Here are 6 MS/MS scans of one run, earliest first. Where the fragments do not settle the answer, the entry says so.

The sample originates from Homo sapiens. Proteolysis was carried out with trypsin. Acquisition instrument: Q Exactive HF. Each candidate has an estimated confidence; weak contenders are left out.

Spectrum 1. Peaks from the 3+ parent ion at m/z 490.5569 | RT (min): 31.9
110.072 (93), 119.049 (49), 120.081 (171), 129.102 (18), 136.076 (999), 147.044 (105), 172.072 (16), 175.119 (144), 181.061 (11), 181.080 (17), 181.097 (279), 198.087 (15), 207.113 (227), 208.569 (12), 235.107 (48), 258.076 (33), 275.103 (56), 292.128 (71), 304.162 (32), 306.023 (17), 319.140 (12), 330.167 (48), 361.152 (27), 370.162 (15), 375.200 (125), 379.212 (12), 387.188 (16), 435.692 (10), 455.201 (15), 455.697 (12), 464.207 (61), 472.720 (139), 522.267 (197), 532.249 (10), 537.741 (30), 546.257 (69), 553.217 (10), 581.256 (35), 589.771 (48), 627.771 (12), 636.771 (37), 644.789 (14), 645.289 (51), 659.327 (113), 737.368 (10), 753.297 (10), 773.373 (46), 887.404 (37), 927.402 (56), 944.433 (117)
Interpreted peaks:
110.07: immonium H
120.08: immonium F
136.08: immonium Y
172.07: internal-GN
175.12: y1
207.11: internal-SF-CO
235.11: internal-SF
275.10: b2-NH3
292.13: b2
304.16: y2
319.14: internal-FGN
330.17: y5(2+)
361.15: b3-H2O
375.20: y3
387.19: y6(2+)
435.69: y7-NH3(2+)
464.21: y8-NH3(2+)
472.72: y8(2+)
522.27: y4
537.74: y9-NH3(2+)
546.26: y9(2+)
581.26: y10-NH3(2+)
589.77: y10(2+)
644.79: y11-H2O(2+)
645.29: y11-NH3(2+)
659.33: y5
773.37: y6
887.40: y7
927.40: y8-NH3
944.43: y8
Hits: {"YQSFGNNHFAER": "99%"}
Modifications: none
Precursor mass error: +0.3 ppm
Matched intensity: 82%
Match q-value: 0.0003
Source protein: UDP-glucuronosyltransferase 1A6 (UGT1A6, P19224)
Stretches of unproven order: Y1-Q2

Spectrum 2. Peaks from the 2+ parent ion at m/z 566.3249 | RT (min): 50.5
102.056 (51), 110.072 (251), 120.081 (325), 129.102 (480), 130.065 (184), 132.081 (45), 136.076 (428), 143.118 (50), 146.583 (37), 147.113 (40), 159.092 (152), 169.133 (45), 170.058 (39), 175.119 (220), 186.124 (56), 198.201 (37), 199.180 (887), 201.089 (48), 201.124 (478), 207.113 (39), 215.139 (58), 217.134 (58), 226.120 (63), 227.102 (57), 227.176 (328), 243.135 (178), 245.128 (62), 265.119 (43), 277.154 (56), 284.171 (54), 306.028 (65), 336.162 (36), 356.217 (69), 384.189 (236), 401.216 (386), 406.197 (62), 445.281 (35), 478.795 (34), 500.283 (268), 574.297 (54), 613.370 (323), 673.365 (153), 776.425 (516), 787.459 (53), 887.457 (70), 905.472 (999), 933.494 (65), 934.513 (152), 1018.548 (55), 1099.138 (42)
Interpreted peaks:
102.06: immonium E
136.08: immonium Y
175.12: y1
199.18: a2
215.14: internal-IE-CO
227.10: internal-PE
227.18: b2
243.14: internal-IE
277.15: internal-YL
356.22: b3
384.19: y3-NH3
401.22: y3
406.20: internal-IEY
500.28: y4
613.37: y5
776.43: y6
887.46: y7-H2O
905.47: y7
1018.55: y8
Hits: {"IIEYLVPER": "99%"}
Modifications: none
Precursor mass error: +1.5 ppm
Matched intensity: 62%
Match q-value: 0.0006
Source protein: Formimidoyltransferase-cyclodeaminase (FTCD, O95954)
Stretches of unproven order: P7-E8

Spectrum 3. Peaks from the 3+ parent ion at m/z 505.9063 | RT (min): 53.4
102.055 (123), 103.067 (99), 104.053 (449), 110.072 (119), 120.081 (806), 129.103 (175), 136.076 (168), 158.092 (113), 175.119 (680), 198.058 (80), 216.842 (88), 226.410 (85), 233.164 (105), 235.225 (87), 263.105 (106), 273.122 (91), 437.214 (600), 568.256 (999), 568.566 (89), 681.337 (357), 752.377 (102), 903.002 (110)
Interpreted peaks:
102.06: immonium E
104.05: immonium M
120.08: immonium F
158.09: y1-NH3
175.12: y1
263.11: internal-FD
273.12: y2-NH3
437.21: y3
568.26: y4
681.34: y5
752.38: y6
Hits: {"MM[+15.9949]KDLEALMFDR": "45%", "M[+15.9949]MKDLEALMFDR": "45%"}
Positional isomers that this scan does not fully resolve.
Source protein: Phosphoglucomutase-1 (PGM1, P36871)

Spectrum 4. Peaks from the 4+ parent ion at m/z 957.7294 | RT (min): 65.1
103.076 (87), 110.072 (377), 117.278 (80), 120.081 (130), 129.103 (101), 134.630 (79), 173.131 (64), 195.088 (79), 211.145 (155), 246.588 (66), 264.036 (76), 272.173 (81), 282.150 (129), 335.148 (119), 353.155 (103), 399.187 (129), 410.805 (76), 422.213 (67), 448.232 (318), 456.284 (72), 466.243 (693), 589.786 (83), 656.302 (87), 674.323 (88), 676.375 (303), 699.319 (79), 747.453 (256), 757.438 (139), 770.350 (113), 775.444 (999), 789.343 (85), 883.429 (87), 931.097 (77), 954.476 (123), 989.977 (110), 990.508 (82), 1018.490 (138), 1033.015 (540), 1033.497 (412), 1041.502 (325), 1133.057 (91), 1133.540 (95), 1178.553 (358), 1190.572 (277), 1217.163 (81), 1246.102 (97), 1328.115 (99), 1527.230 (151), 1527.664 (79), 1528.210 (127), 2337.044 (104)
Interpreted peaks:
110.07: immonium H
120.08: immonium F
195.09: b2
211.15: internal-IP
282.15: b6(2+)
335.15: b4-H2O
353.16: b4
399.19: internal-PTAE
448.23: b5-H2O
456.28: internal-KDIV
466.24: b5
589.79: y10(2+)
676.38: b7
699.32: y5
747.45: a8
757.44: b8-H2O
770.35: y6
775.44: b8
883.43: y7
954.48: y8
1018.49: y28(3+)
1033.02: y19(2+)
1033.50: b21(2+)
1041.50: y9
1133.06: y21(2+)
1178.55: y10
1190.57: y22(2+)
1246.10: y23-NH3(2+)
1328.12: y24(2+)
1527.23: y28(2+)
Hits: {"HGGTIPIVPTAEFQDSISGASEKDIVHSALAYTMER": "90%"}
Modifications: none
Precursor mass error: +1.3 ppm
Matched intensity: 80%
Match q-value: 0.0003
Source protein: Glutamate dehydrogenase 2, mitochondrial (GLUD2, P49448)
Stretches of unproven order: H1-G2, G3-T4, P9-E12, F13-Q14, S16-I17, S18-S21, E22-V26, Y32-R36

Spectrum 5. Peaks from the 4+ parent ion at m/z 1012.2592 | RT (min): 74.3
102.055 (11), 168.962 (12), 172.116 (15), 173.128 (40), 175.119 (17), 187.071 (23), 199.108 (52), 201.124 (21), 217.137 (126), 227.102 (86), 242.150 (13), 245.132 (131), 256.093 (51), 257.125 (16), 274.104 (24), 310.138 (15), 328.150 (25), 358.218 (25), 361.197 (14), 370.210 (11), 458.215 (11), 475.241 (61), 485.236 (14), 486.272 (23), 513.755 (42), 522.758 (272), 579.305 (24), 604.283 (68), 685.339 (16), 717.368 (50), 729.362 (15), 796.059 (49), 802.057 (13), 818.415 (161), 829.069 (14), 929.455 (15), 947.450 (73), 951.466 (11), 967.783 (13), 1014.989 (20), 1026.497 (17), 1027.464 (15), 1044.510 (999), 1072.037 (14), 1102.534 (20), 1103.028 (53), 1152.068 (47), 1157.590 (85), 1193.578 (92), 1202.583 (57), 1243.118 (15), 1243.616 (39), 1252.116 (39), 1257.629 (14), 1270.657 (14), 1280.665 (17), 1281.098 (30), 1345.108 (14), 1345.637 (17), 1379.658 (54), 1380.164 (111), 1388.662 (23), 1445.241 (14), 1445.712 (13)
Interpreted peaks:
102.06: immonium E
173.13: internal-LS-CO
175.12: y1
187.07: internal-GE
199.11: internal-PE-CO
201.12: internal-LS
217.14: a2
227.10: internal-PE
242.15: internal-LQ
245.13: b2
256.09: internal-GES-H2O
257.13: internal-QQ
274.10: internal-GES
310.14: internal-PET-H2O
328.15: internal-PET
358.22: b3
361.20: y2
370.21: internal-LQQ
458.22: y3-NH3
475.24: y3
485.24: internal-LQQD
486.27: b4
513.76: y8-H2O(2+)
522.76: y8(2+)
579.31: y9(2+)
604.28: y4
717.37: y5
729.36: b6
802.06: b20(3+)
818.42: y6
929.46: y7-H2O
947.45: y7
1026.50: y8-H2O
1044.51: y8
1102.53: b18(2+)
1152.07: b19(2+)
1157.59: y9
1193.58: b20-H2O(2+)
1202.58: b20(2+)
1243.12: b21-H2O(2+)
1243.62: b21-NH3(2+)
1252.12: b21(2+)
1270.66: y10
1379.66: b24-H2O(2+)
1380.16: b24-NH3(2+)
1388.66: b24(2+)
1445.24: b25(2+)
Hits: {"MLLQQDLSSYKFPHLQNC[+57.0215]VTVGESLLPETLENWR": "99%"}
Modifications: carbamidomethylation on C18
Precursor mass error: -0.0 ppm
Matched intensity: 90%
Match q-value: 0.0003
Source protein: Acyl-coenzyme A synthetase ACSM2A, mitochondrial (ACSM2A, Q08AH3)
Stretches of unproven order: M1-L2, Q5-D6, L7-C18, G22-S24

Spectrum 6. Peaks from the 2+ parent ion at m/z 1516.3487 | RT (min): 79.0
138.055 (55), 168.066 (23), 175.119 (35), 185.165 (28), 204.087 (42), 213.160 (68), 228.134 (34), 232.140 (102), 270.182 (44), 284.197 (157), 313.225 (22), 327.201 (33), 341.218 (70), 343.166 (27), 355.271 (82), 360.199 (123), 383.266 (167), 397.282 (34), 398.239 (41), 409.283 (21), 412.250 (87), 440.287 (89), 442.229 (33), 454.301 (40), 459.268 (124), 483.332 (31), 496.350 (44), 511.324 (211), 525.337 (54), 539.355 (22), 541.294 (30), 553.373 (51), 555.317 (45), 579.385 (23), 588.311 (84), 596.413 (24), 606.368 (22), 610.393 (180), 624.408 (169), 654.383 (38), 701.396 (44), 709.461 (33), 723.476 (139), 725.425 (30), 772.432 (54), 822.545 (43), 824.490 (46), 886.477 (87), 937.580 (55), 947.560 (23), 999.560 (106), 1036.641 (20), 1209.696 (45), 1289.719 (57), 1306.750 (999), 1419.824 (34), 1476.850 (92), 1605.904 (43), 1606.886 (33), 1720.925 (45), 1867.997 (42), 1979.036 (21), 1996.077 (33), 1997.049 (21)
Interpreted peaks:
175.12: y1
185.17: a2
213.16: b2
228.13: internal-VQ
232.14: y2
270.18: internal-VAV
284.20: b3
327.20: internal-GAVV
341.22: internal-ILN
355.27: a4
360.20: y3
383.27: b4
442.23: internal-VDVQ
459.27: y4
496.35: b5
553.37: b6
588.31: y5
596.41: a7
624.41: b7
701.40: y6
723.48: b8
772.43: y7
822.55: b9
886.48: y8
937.58: b10
999.56: y9
1036.64: b11
1209.70: y11
1289.72: y12-NH3
1306.75: y12
1419.82: y13
1476.85: y14
1605.90: y15
1720.93: y16
1868.00: y17
1979.04: y18-NH3
Hits: {"IVAVIGAVVDVQFDEGLPPILNALEVQGR": "99%"}
Modifications: none
Precursor mass error: +2.5 ppm
Matched intensity: 71%
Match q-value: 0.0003
Source protein: ATP synthase F(1) complex subunit beta, mitochondrial (ATP5F1B, P06576)
Stretches of unproven order: I1-V2, P19-I20